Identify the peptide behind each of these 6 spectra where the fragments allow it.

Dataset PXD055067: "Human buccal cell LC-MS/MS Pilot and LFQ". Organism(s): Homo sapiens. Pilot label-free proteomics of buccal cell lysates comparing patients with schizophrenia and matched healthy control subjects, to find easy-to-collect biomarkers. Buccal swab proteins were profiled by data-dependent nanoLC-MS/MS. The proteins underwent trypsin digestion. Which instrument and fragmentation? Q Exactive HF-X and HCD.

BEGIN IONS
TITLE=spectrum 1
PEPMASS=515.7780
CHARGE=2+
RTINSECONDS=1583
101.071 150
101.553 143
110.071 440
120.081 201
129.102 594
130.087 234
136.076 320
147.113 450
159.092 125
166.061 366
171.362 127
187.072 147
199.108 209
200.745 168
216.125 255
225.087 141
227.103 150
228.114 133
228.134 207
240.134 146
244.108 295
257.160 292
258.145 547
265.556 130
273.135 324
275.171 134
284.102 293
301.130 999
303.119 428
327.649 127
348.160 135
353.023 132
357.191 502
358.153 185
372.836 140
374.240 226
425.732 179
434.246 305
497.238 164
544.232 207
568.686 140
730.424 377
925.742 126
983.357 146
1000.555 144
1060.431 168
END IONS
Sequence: YHGWIVQK
Estimated confidence: confident
Could also be: none close
Monoisotopic mass: 1029.5396 Da
Precursor mass error: +1.8 ppm
Intensity explained: 61%
Observed mass: 1029.541 Da
Assigned peaks: Q immonium (101.071), H immonium (110.071), y1-H2O (129.102), y1-NH3 (130.087), Y immonium (136.076), y1 (147.113), W immonium (159.092), int. VQ (228.134), int. GW (244.108), y2-H2O (257.160), y2-NH3 (258.145), a2 (273.135), y2 (275.171), b2 (301.130), int. GWI (357.191), b3 (358.153), y3 (374.240), y7-NH3^2 (425.732), y7^2 (434.246), b4 (544.232), y6 (730.424)

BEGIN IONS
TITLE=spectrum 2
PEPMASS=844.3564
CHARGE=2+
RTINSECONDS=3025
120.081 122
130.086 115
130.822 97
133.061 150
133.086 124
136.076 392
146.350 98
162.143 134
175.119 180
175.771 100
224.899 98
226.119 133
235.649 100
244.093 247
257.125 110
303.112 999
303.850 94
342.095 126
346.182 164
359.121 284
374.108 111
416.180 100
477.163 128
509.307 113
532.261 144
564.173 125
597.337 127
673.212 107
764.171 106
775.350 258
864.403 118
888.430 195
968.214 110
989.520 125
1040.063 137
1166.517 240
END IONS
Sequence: DQDYDYLNEWGNR
Estimated confidence: confident
Could also be: none close
Monoisotopic mass: 1686.6910 Da
Precursor mass error: +4.3 ppm
Intensity explained: 36%
Observed mass: 1686.698 Da
Assigned peaks: Y immonium (136.076), y1 (175.119), b2 (244.093), b3-NH3 (342.095), y3 (346.182), b3 (359.121), y4 (532.261), y6 (775.350), y7 (888.430), y9 (1166.517)

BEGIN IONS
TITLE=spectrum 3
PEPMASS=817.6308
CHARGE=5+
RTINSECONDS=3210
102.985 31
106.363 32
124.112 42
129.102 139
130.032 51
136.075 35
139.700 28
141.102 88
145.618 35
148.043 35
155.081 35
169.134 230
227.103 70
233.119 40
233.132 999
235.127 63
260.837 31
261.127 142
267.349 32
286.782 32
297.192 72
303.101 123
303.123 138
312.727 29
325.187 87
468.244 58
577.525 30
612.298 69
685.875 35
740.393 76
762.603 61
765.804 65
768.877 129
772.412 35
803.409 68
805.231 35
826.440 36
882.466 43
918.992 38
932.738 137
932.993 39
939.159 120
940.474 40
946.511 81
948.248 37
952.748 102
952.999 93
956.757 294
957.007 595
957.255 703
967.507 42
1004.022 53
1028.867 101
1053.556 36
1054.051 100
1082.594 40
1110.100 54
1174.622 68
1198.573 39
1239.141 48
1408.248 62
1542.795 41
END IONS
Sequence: M(ox)IPGGLSEAKPATPEIQEIVDKVKPQLEEKTNETYGK
Estimated confidence: probable
Could also be: none close
Monoisotopic mass: 4083.1086 Da
Precursor mass error: +2.2 ppm
Intensity explained: 39%
Observed mass: 4083.118 Da
Assigned peaks: y1-H2O (129.102), Y immonium (136.075), a2 (233.132), b2 (261.127), int. AKP (297.192), int. IPGG (325.187), y4 (468.244), y19^3 (740.393), y13^2 (768.877), y15^2 (882.466), y24^3 (939.159), y8 (940.474), y16^2 (946.511), y17^2 (1004.022), y27^3 (1028.867), y18^2 (1053.556), y19^2 (1110.100), y20^2 (1174.622), y10 (1198.573), y24^2 (1408.248), y27^2 (1542.795)

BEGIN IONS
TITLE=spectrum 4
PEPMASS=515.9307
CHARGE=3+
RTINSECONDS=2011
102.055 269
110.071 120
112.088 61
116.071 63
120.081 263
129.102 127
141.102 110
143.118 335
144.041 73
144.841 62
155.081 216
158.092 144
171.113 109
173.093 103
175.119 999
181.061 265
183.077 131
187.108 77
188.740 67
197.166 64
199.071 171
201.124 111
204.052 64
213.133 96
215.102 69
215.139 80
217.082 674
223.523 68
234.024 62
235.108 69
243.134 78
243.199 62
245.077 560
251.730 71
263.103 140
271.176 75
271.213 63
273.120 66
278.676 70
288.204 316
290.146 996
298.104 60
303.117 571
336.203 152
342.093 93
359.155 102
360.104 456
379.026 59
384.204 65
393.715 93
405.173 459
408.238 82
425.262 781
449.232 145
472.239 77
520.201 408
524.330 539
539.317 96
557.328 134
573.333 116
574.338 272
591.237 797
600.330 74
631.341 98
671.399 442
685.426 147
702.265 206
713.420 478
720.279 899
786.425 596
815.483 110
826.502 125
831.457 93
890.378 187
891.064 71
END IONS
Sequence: KILDSVGIEADDDR
Estimated confidence: confident
Could also be: none close
Monoisotopic mass: 1544.7682 Da
Precursor mass error: +1.3 ppm
Intensity explained: 39%
Observed mass: 1544.770 Da
Assigned peaks: E immonium (102.055), R-NH3 immonium (112.088), y1-NH3 (158.092), y1 (175.119), y2-NH3 (273.120), y2 (290.146), int. DSVG (359.155), y3 (405.173), y4 (520.201), b5-H2O (539.317), b5 (557.328), y5 (591.237), a7 (685.426), y6-H2O (702.265), b7 (713.420), y6 (720.279), b8 (826.502), y8 (890.378)

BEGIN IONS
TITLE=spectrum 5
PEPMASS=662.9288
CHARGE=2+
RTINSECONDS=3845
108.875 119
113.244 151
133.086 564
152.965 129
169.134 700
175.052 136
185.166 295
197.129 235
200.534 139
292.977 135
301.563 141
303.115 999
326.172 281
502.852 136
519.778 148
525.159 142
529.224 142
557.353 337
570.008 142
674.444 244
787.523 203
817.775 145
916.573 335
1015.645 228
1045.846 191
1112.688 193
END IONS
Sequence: IVPVEITISLLK
Estimated confidence: probable
Could also be: none close
Monoisotopic mass: 1323.8377 Da
Precursor mass error: +4.0 ppm
Intensity explained: 27%
Observed mass: 1323.843 Da
Assigned peaks: a2 (185.166), int. PVE (326.172), y6 (674.444), y7 (787.523), y8 (916.573), y9 (1015.645), y10 (1112.688)

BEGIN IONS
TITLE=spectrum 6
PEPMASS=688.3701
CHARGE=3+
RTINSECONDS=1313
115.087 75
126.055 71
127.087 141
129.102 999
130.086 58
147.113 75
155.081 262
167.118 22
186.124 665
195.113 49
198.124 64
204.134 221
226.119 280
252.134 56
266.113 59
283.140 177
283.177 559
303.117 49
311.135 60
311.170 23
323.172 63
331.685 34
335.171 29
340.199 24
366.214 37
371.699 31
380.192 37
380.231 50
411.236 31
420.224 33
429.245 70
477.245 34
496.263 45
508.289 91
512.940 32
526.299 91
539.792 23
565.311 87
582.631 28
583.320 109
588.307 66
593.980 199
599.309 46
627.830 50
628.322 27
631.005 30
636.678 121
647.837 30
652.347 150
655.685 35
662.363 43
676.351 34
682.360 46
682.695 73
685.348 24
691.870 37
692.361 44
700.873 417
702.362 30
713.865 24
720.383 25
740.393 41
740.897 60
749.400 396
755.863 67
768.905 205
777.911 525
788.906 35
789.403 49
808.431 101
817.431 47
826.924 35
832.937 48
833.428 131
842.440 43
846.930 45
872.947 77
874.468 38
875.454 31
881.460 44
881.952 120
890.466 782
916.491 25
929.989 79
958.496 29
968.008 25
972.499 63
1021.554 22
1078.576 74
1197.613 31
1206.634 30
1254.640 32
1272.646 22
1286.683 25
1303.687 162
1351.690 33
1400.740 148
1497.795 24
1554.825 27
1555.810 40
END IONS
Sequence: LQTSLHPAHQDRLQHGPK
Estimated confidence: unlikely
Could also be: none close
Observed mass: 2062.088 Da
Assigned peaks: y1-H2O (129.102), y1-NH3 (130.086), y1 (147.113), y3-H2O (283.177), b6-H2O^2 (331.685), y6^2 (340.199), y9^2 (539.792), b6-H2O (662.363), prec-H2O^3 (682.360), prec-NH3^3 (682.695), y12^2 (692.361), b13-H2O^2 (740.393), b13-H2O^2 13C (740.897), b13^2 (749.400), y14-H2O^2 (808.431), y14^2 (817.431), b15-H2O^2 (872.947), b15^2 (881.952), y9 (1078.576), y11 (1286.683), b13 (1497.795)